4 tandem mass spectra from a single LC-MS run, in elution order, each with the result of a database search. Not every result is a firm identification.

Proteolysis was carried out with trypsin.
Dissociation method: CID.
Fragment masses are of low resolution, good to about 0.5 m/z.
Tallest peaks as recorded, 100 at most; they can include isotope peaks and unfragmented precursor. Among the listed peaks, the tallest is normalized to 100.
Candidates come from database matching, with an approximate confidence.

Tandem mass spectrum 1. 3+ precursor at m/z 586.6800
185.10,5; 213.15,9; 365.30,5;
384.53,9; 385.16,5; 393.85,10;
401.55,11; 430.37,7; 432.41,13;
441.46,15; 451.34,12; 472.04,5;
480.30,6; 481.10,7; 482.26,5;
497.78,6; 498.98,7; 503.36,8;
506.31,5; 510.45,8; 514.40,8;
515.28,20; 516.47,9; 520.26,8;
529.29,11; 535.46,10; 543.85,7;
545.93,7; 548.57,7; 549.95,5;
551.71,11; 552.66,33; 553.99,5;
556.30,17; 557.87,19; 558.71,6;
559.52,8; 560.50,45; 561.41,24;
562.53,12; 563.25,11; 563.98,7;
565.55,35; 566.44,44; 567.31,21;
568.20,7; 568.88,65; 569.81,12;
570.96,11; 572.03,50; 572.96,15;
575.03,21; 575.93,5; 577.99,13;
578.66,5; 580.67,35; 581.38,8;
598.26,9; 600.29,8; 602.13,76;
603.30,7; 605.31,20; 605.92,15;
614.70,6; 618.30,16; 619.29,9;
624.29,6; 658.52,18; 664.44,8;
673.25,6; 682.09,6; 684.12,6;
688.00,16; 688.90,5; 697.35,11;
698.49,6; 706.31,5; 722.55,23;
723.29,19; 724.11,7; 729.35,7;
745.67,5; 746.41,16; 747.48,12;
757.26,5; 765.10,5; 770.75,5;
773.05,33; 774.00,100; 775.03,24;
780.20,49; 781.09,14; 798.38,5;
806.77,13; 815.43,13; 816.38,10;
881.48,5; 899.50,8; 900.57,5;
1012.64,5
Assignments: 503.36 (y4); 618.30 (y5); 746.41 (y6); 430.37 (y7^2+); 688.00 (y12^2+); 598.26 (b5); 697.35 (b6); 798.38 (b7); 899.50 (b8); 1012.64 (b9); 806.77 (b14^2+); 600.29 (y5-H2O); 441.46 (b8-H2O^2+); 698.49 (b6 M+1); 900.57 (b8 M+1)
Call: [Carbamidomethyl]-GLRTIVTTLQDSIRK
Estimated confidence: 0.60
Next best: none found

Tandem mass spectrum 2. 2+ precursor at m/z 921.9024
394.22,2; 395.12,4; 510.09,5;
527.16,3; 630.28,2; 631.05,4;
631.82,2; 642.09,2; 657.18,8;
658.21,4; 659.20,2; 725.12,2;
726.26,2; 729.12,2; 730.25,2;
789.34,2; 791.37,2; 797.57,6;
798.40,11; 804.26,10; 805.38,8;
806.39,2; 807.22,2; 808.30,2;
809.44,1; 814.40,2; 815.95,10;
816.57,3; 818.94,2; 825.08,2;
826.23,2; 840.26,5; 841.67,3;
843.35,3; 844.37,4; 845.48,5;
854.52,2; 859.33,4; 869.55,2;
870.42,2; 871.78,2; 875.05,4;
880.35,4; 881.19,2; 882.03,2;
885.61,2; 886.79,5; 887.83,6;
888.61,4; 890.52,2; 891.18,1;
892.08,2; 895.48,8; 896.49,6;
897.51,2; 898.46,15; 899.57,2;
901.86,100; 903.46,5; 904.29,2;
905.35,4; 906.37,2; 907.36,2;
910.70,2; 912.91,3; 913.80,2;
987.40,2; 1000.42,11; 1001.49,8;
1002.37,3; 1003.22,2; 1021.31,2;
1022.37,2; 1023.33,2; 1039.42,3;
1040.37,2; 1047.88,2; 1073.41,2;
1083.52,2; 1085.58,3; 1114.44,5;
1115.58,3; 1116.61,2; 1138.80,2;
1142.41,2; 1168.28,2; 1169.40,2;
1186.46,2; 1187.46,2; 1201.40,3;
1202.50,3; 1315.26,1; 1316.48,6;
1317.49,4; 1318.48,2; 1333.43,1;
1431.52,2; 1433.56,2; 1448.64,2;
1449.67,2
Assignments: 395.12 (y3); 657.18 (y5); 804.26 (y6); 903.46 (y7); 1000.42 (y8); 1114.44 (y9); 1201.40 (y10); 527.16 (b4); 729.12 (b6); 843.35 (b7); 1039.42 (b9); 1186.46 (b10); 1448.64 (b12); 1021.31 (b9-H2O); 1022.37 (b9-NH3); 658.21 (y5 M+1); 904.29 (y7 M+1); 1001.49 (y8 M+1); 1023.33 (b9-NH3 M+1); 1040.37 (b9 M+1); 1115.58 (y9 M+1); 1187.46 (b10 M+1); 1449.67 (b12 M+1)
Call: FTYDN[Deamidated]SNPVFFDGYR
Estimated confidence: 0.95
Next best: none found

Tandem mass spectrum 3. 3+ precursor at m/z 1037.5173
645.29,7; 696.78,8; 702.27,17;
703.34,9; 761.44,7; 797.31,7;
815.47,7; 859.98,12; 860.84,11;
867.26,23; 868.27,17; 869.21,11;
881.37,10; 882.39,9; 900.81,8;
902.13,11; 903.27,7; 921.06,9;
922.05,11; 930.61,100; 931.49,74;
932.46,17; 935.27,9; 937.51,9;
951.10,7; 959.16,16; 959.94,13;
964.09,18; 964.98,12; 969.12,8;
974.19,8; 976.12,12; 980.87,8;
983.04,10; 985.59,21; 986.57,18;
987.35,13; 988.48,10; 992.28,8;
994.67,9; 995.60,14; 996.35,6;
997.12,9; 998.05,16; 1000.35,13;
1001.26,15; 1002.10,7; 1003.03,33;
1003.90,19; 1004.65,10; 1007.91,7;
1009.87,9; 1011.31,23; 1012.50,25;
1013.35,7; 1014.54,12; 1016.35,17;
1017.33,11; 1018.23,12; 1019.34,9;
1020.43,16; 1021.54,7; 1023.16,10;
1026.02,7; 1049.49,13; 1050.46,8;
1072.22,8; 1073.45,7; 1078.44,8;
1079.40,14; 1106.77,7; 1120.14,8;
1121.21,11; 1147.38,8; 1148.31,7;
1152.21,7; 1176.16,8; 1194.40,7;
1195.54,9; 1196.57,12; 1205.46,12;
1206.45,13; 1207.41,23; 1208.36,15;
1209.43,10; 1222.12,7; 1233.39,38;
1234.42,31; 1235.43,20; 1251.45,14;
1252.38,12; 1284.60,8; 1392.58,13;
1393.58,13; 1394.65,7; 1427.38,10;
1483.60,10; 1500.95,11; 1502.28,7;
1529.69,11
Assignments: 645.29 (y6); 815.47 (y8); 1049.49 (y10); 1392.58 (y13); 696.78 (y13^2+); 930.61 (y17^2+); 1251.45 (b11); 859.98 (b15^2+); 797.31 (y8-H2O); 702.27 (y7 or b6); 1205.46 (y22^2+ or b21^2+); 1233.39 (b22^2+ or b11-H2O); 1050.46 (y10 M+1); 1252.38 (b11 M+1); 1393.58 (y13 M+1)
Call: [Carbamidomethyl]-LEDGTEFDSSLPQNQPFVFSLGTGQVIK
Estimated confidence: 0.30
Next best: none found

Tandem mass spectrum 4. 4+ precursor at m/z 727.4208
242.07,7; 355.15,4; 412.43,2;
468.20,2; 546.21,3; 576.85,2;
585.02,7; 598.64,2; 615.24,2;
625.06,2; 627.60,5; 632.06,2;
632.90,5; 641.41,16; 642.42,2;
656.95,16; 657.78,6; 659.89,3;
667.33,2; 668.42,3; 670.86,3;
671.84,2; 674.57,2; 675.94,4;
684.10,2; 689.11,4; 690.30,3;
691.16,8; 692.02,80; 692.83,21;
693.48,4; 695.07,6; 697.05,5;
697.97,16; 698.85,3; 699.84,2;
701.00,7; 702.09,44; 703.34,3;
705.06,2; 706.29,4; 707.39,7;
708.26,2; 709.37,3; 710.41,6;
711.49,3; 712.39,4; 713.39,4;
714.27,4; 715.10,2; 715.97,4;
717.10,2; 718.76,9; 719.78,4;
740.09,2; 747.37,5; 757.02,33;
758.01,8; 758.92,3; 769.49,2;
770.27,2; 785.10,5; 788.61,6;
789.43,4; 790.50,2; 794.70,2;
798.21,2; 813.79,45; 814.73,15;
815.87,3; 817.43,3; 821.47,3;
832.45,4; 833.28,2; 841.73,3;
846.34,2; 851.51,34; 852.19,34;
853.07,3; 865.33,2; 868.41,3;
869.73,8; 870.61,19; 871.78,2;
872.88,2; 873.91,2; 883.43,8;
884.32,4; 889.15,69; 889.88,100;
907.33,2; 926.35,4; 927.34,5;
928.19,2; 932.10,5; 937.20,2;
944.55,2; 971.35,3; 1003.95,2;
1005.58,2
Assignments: 757.02 (y13^2+); 869.73 (y15^2+); 851.51 (y22^3+); 889.15 (y23^3+); 355.15 (b3); 668.42 (b6); 641.41 (b11^2+); 697.97 (b12^2+); 656.95 (y17^3+ or y11^2+); 813.79 (y14^2+ or y21^3+)
Call: LQILSLRDNDLISLPKE[Carbamidomethyl]IGELTQLK
Estimated confidence: 0.40
Next best: LQILSLRDNDLISLPK[Carbamidomethyl]EIGELTQLK - 0.25; LQILSLRDNDLISLPKEIGE[Carbamidomethyl]LTQLK - 0.05